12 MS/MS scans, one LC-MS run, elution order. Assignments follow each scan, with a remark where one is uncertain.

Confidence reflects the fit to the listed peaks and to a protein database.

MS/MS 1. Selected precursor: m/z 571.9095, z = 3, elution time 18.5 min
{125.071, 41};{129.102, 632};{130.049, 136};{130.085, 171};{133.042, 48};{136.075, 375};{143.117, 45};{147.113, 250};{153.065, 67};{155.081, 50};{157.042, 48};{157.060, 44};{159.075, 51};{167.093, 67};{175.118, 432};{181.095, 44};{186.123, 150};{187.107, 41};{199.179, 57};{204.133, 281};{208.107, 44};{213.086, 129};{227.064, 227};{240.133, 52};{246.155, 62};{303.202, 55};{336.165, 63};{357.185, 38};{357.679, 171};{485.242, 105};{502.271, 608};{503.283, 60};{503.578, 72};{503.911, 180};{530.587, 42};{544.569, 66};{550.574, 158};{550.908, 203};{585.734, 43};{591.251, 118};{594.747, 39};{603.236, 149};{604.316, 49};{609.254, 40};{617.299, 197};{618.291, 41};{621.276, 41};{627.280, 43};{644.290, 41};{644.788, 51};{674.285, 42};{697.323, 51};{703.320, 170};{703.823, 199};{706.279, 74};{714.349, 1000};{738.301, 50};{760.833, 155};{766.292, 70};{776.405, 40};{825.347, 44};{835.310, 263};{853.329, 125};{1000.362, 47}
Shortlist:
1. (ac)-SDSDRYSM(ox)PDQQAR: 0.99
Mods: acetylation on the N-terminus and oxidation on M8
Cleavages seen: 9 of 13
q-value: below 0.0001
Peak labels:
714.35 y6
502.27 y4
175.12 y1
136.08 immonium Y
835.31 b7-H2O
227.06 b2-H2O
550.91 prec-CH4SO^3+ isotope
617.30 y5
357.68 y6^2+
550.57 prec-CH4SO^3+
603.24 b5
130.05 b1
213.09 int(PD)
853.33 b7
485.24 y4-NH3
766.29 b6
246.16 y2
697.32 y6-NH3
738.30 a6
1000.36 b8
357.19 y3-NH3

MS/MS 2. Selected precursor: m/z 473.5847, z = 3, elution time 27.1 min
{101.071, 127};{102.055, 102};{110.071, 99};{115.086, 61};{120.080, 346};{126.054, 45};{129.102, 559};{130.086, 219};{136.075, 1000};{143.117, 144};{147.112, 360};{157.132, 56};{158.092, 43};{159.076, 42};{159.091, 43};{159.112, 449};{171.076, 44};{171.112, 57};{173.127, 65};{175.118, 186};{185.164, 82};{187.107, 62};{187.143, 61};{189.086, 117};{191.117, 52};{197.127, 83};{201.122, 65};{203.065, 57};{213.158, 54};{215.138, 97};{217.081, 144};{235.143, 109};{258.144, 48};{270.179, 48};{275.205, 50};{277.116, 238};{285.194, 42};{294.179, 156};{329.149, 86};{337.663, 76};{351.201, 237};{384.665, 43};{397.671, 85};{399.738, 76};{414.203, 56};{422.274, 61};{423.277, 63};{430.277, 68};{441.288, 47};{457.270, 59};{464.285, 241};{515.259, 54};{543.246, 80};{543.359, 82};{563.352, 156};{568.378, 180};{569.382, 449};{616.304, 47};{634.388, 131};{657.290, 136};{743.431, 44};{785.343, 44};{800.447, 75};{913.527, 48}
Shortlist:
1. AARDENQAVLGFK: 0.99
Mods: none
Cleavages seen: 9 of 12
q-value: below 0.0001
Peak labels:
129.10 y1-H2O
147.11 y1
120.08 immonium F
464.29 y4
351.20 y3
130.09 y1-NH3
563.35 y5
294.18 y2
657.29 b6
634.39 y6
101.07 immonium Q
102.06 immonium E
329.15 b6^2+
543.25 b5
115.09 a2
414.20 b4
270.18 int(VLG)
785.34 b7
384.67 b7-NH3^2+

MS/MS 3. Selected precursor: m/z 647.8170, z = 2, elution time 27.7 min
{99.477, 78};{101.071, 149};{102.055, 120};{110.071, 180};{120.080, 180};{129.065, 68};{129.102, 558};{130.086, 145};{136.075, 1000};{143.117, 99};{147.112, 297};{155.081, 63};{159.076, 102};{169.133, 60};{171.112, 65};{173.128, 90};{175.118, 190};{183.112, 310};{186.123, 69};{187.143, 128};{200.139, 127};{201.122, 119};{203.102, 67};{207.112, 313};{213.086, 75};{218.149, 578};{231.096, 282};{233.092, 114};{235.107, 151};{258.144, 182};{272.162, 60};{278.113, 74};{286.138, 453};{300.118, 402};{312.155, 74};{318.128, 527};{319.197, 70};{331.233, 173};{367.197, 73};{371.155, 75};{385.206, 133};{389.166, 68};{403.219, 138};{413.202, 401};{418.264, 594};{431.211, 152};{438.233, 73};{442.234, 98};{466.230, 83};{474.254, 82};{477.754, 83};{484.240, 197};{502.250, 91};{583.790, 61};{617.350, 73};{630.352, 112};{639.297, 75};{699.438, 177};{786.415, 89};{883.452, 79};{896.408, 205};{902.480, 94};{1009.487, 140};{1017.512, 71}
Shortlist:
1. YNDGLDQWRK: 0.90
Mods: none
Cleavages seen: 4 of 9
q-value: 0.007
Peak labels:
136.08 immonium Y
129.10 y1-H2O
147.11 y1
101.07 immonium Q
130.09 y1-NH3
902.48 y7
639.30 prec-NH3^2+
278.11 b2
617.35 y4
1017.51 y8

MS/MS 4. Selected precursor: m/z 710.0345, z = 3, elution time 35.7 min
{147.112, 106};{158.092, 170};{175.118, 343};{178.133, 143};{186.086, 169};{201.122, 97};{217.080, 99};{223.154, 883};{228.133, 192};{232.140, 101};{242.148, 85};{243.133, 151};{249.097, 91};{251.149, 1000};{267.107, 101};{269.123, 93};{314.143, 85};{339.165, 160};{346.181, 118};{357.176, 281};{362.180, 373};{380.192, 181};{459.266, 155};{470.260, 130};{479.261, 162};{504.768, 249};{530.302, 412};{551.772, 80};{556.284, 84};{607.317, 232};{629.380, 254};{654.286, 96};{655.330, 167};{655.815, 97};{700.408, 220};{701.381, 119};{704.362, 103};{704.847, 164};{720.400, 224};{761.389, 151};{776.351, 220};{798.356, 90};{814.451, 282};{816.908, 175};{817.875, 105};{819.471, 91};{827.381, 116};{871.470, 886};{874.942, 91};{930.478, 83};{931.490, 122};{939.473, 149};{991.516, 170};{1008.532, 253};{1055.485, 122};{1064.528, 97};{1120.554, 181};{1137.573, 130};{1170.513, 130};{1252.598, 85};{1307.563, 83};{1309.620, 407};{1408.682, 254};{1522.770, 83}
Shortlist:
1. HLEVQIVGDEHGNAVALNGR: 0.99
Mods: none
Cleavages seen: 17 of 19
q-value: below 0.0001
Peak labels:
251.15 b2
871.47 y9
223.15 a2
530.30 y5
1309.62 y13
362.18 b3-H2O
175.12 y1
814.45 y8
357.18 int(EVQ)
1408.68 y14
1008.53 y10
504.77 y10^2+
607.32 b5
720.40 b6
700.41 y7
228.13 int(VQ)
1120.55 b10
380.19 b3
816.91 y16-NH3^2+
158.09 y1-NH3
991.52 b9
186.09 int(NA)
704.85 y14^2+
479.26 b4
339.17 int(EVQ-H2O)
459.27 y4
761.39 y15^2+
243.13 int(LE)
939.47 y18^2+
470.26 int(LEVQ)
1137.57 y11
346.18 y3
704.36 prec-NH3^3+
232.14 y2
267.11 int(EH)
819.47 b7
249.10 int(EH-H2O)
242.15 int(QI)
1252.60 y12
551.77 b10-H2O^2+

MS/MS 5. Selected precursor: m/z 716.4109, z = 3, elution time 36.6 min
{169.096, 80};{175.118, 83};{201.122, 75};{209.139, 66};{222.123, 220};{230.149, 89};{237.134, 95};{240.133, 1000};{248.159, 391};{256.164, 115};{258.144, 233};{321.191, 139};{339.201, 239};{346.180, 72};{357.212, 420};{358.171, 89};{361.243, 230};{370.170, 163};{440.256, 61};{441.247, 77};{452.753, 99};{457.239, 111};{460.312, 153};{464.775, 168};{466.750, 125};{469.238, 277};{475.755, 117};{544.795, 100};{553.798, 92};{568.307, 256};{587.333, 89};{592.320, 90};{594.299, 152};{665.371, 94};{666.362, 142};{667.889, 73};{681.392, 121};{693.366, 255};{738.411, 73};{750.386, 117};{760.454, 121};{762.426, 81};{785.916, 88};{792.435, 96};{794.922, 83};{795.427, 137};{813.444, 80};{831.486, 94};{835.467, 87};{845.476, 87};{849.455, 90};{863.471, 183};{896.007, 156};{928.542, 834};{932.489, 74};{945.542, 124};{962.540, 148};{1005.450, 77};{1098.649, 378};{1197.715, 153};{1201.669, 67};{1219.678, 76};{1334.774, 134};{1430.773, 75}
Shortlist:
1. EKVTGAQVHVGIPASNVVITK: 0.99
Mods: none
Cleavages seen: 14 of 20
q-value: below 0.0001
Peak labels:
240.13 b2-H2O
928.54 y9
357.21 b3
248.16 y2
1098.65 y11
469.24 int(PASNV)
568.31 b6-H2O
339.20 b3-H2O
258.14 b2
361.24 y3
464.78 y9^2+
370.17 int(PASN)
896.01 y18^2+
460.31 y4
1197.72 y12
795.43 b8-H2O
1334.77 y13
466.75 b9-H2O^2+
945.54 y19^2+
760.45 y7
475.76 b9^2+
544.80 b11-H2O^2+
237.13 int(VH)
831.49 y8
553.80 b11^2+
358.17 int(TGAQ)
230.15 a2
785.92 b16-H2O^2+
845.48 y17^2+
794.92 b16^2+
169.10 int(PA)
813.44 b8
1219.68 b12
201.12 int(VT)
932.49 b9-H2O
667.89 y13^2+
1201.67 b12-H2O
209.14 int(VH-CO)

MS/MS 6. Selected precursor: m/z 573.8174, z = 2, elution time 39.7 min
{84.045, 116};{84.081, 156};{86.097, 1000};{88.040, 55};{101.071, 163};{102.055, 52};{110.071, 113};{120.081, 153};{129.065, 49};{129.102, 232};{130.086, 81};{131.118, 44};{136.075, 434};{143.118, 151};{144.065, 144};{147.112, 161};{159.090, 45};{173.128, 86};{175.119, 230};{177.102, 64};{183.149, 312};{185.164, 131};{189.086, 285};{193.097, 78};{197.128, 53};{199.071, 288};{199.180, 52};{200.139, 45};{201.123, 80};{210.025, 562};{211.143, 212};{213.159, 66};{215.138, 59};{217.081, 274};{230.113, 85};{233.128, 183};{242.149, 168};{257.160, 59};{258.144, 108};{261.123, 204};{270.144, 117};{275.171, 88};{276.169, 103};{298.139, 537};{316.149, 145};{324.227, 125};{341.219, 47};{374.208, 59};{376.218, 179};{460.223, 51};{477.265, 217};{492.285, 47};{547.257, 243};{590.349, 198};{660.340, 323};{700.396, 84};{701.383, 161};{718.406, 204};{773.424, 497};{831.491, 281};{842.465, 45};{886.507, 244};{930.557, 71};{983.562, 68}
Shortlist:
1. YPILLSNGNR: 0.99
Mods: none
Cleavages seen: 7 of 9
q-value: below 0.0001
Peak labels:
86.10 immonium L/I
773.42 y7
136.08 immonium Y
660.34 y6
886.51 y8
547.26 y5
175.12 y1
261.12 b2
233.13 a2
324.23 int(PIL)
983.56 y9
374.21 b3
460.22 y4
492.29 y9^2+

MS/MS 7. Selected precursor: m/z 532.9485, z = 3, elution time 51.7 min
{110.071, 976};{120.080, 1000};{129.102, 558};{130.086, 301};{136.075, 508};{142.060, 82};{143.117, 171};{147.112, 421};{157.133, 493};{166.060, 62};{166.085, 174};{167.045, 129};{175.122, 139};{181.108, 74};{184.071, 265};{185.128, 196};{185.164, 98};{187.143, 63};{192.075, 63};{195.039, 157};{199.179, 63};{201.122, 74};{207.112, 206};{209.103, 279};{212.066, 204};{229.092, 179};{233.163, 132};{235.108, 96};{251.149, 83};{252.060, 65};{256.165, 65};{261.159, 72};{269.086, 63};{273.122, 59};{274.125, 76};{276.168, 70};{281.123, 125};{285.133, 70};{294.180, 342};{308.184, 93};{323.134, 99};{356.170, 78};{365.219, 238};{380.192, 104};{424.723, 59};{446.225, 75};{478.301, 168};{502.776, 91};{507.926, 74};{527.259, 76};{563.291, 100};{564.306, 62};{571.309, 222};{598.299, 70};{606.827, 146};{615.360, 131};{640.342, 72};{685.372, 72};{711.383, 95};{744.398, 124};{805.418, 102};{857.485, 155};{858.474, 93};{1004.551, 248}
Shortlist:
1. NNGVAHFLEHLAFK: 0.99
Mods: none
Cleavages seen: 11 of 13
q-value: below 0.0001
Peak labels:
120.08 immonium F
110.07 immonium H
129.10 y1-H2O
157.13 int(LA-CO)
147.11 y1
294.18 y2
130.09 y1-NH3
209.10 int(AH)
1004.55 y8
365.22 y3
571.31 y9^2+
212.07 b2-NH3
185.13 int(LA)
229.09 b2
478.30 y4
857.49 y7
606.83 y10^2+
233.16 int(FL-CO)
615.36 y5
744.40 y6
380.19 int(LEH)
308.18 y5^2+
502.78 y8^2+
251.15 int(HL)
356.17 int(AHF)
527.26 int(HFLE)
181.11 int(AH-CO)
261.16 int(FL)
276.17 y2-H2O
285.13 int(HF)
269.09 b3-NH3

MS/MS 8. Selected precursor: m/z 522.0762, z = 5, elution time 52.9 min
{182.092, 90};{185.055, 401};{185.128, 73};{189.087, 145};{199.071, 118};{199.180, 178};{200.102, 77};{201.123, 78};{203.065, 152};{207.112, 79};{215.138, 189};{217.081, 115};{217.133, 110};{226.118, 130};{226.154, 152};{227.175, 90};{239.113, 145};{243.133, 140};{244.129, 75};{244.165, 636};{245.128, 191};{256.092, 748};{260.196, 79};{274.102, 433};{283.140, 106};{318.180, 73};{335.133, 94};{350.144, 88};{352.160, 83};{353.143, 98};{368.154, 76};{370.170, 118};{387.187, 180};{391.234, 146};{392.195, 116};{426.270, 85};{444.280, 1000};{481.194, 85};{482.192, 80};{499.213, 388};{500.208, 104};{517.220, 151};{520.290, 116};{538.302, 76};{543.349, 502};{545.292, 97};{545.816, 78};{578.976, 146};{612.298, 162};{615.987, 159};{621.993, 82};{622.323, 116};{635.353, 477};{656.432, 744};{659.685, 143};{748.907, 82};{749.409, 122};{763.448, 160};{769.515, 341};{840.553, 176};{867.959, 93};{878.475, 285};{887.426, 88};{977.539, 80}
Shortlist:
1. QATSELLETHYKDLVDKPFFPK: 0.99
Mods: none
Cleavages seen: 15 of 21
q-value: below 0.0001
Peak labels:
244.17 y2
635.35 y5
499.21 b5-H2O
878.48 y7
612.30 b6-H2O
763.45 y6
226.15 y2-H2O
517.22 b5
391.23 y3
578.98 y14^3+
659.69 y16^3+
749.41 y12^2+ isotope
370.17 b4-H2O
622.32 y15^3+ isotope
520.29 y4-H2O
392.20 int(PFF)
283.14 b3-H2O
545.29 y13^3+
867.96 y14^2+
182.09 b2-H2O
350.14 int(ETH-H2O)
621.99 y15^3+
748.91 y12^2+
977.54 y8
545.82 y9^2+
200.10 b2
538.30 y4
368.15 int(ETH)
318.18 y5^2+
Likely co-fragmented peptide: DSALLVPSLK (2+, m/z 521.81): b2 203.07, y2 260.20, b3 274.10, b4 387.19, y4 444.28, y5 543.35, y6 656.43, y7 769.52, y8 840.55

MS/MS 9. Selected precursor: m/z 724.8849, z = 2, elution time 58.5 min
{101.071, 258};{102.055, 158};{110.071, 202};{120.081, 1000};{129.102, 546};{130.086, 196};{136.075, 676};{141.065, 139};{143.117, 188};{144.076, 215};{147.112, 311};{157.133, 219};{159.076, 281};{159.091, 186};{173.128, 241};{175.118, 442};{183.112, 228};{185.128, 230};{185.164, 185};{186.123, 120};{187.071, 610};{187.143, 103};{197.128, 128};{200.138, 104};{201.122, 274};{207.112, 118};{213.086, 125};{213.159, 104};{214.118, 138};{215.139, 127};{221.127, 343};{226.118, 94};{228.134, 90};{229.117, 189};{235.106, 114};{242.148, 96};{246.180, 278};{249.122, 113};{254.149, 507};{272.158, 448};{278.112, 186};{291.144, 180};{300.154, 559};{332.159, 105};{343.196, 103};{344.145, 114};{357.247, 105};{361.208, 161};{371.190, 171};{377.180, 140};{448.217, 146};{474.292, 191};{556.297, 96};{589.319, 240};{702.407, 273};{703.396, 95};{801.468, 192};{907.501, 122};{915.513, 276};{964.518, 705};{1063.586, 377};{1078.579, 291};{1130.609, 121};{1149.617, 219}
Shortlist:
1. GEIAYNVIDLDVK: 0.99
Mods: none
Cleavages seen: 11 of 12
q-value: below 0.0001
Peak labels:
136.08 immonium Y
187.07 b2
300.15 b3
129.10 y1-H2O
272.16 a3
147.11 y1
1078.58 y9
159.08 a2
246.18 y2
915.51 y8
702.41 y6
589.32 y5
1149.62 y10
130.09 y1-NH3
801.47 y7
474.29 y4
371.19 b4
361.21 y3
102.06 immonium E
448.22 int(AYNV)
377.18 int(YNV)
344.15 int(DLD)
343.20 y3-H2O

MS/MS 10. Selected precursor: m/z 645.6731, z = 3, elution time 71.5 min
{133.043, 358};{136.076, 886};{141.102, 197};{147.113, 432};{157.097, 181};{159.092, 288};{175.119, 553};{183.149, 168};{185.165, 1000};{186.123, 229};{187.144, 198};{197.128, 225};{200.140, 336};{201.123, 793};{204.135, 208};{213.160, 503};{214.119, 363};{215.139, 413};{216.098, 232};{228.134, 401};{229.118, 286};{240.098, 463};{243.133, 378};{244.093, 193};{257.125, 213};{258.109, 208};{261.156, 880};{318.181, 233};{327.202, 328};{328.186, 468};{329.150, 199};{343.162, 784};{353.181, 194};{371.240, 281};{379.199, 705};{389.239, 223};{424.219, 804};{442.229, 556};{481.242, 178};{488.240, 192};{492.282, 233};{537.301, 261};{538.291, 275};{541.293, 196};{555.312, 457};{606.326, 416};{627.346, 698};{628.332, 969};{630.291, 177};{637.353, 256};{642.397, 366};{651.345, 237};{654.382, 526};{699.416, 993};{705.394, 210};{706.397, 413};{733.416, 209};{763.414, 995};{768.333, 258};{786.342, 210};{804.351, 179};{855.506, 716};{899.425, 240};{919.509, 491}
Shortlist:
1. QDVWTSSIVGVGGTILM(ox)R: 0.90
Mods: oxidation on M17
Cleavages seen: 8 of 17
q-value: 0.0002
Peak labels:
763.41 y7
699.42 y7-CH4SO
343.16 b3
855.51 y9-CH4SO
175.12 y1
919.51 y9
706.40 y6
642.40 y6-CH4SO
159.09 immonium W
371.24 y3-CH4SO
899.43 b8-H2O
216.10 a2
786.34 b7-H2O
244.09 b2
804.35 b7
630.29 b5

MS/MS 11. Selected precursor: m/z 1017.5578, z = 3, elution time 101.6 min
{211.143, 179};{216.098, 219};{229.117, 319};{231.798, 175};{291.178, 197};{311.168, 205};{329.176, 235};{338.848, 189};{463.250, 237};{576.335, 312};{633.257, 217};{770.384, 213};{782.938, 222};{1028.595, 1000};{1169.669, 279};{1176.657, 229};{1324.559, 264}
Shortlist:
1. NTISVTGNVLRDYLTDLFPILELGTSAK: 0.60
Peak labels:
1028.60 y10
229.12 int(DL)
576.34 y6
463.25 y5
216.10 b2
311.17 b3-H2O
211.14 int(PI)

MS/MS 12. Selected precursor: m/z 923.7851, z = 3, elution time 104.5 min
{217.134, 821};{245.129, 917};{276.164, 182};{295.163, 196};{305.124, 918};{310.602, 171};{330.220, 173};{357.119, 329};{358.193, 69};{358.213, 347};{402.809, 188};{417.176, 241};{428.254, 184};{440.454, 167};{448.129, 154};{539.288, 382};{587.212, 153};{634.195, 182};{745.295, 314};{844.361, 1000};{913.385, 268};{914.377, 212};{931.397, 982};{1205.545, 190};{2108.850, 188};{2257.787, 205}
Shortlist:
1. HDSQNYVSPGFDGLDTLITGLPFLY: 0.60
Peak labels:
844.36 b7
931.40 b8
539.29 y4
358.21 int(LPF)
745.30 b6
913.39 b8-H2O
417.18 int(PGFD)
914.38 b8-NH3
295.16 y2

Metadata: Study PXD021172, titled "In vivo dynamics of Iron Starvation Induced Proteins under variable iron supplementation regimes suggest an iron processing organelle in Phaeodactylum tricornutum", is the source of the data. The sample is from Phaeodactylum tricornutum. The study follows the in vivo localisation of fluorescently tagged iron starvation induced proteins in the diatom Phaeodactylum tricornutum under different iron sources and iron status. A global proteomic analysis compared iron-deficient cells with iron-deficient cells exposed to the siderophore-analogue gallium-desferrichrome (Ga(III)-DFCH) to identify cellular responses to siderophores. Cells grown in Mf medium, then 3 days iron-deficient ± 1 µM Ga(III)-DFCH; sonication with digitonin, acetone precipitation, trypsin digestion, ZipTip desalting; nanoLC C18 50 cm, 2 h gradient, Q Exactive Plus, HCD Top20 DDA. Sample conditions: material: cells. Protease for the digest: trypsin. MS used: Q Exactive Plus.